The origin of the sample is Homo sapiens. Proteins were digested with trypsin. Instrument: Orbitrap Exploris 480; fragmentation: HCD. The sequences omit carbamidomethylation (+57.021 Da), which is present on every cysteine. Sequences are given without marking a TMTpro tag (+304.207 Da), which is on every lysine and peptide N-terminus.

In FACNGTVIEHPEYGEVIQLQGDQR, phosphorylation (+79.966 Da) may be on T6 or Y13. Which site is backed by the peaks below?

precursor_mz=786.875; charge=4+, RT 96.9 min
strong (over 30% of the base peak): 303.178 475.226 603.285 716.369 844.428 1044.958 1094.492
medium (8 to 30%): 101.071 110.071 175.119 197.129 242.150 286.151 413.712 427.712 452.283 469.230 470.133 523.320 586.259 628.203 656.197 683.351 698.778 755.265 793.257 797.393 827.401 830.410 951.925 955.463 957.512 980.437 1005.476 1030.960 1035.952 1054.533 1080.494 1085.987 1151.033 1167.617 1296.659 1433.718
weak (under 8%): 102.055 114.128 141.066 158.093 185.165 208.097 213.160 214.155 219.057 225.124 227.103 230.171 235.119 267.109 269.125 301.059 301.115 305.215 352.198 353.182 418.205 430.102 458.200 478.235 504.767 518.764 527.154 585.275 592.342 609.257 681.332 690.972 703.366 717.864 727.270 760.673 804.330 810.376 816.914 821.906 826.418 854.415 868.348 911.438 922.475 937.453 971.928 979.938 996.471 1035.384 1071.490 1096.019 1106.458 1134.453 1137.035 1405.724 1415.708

Site = Y13; peptide = FACNGTVIEHPEY(ph)GEVIQLQGDQR. The evidence from b6 at 955.463, b9 at 1296.659 and b10 at 1433.718 fits Y13 and not T6.

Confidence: 99%
Ion assignments: 101.071 immonium Q, 102.055 immonium E, 110.071 immonium H, 158.093 y1-NH3, 175.119 y1, 185.165 internal-VI-CO, 213.160 internal-VI, 214.155 internal-IQ-CO, 227.103 internal-PE, 235.119 internal-HP, 242.150 internal-IQ, 267.109 internal-EH, 286.151 y2-NH3, 301.059 internal-Y(ph)G, 301.115 internal-QGD, 303.178 y2, 305.215 whole tag, 413.712 y7-H2O^2, 418.205 y3, 430.102 internal-EY(ph)G, 452.283 b1, 458.200 y4-NH3, 470.133 internal-PEY(ph), 475.226 y4, 523.320 b2, 527.154 internal-PEY(ph)G, 585.275 y5-H2O, 586.259 y5-NH3, 603.285 y5, 656.197 internal-PEY(ph)GE, 683.351 b3, 716.369 y6, 755.265 internal-PEY(ph)GEV, 797.393 b4, 826.418 y7-H2O, 827.401 y7-NH3, 830.410 b12^2, 844.428 y7, 854.415 b5, 937.453 b6-H2O, 951.925 b13^2, 955.463 b6, 957.512 y8, 971.928 b14-NH3^2, 980.437 b14^2, 1035.952 b15-H2O^2, 1044.958 b15^2, 1054.533 b7, 1085.987 b16-NH3^2, 1094.492 b16^2, 1137.035 y19-H2O^2, 1151.033 b17^2, 1167.617 b8, 1296.659 b9, 1405.724 a10, 1415.708 b10-H2O, 1433.718 b10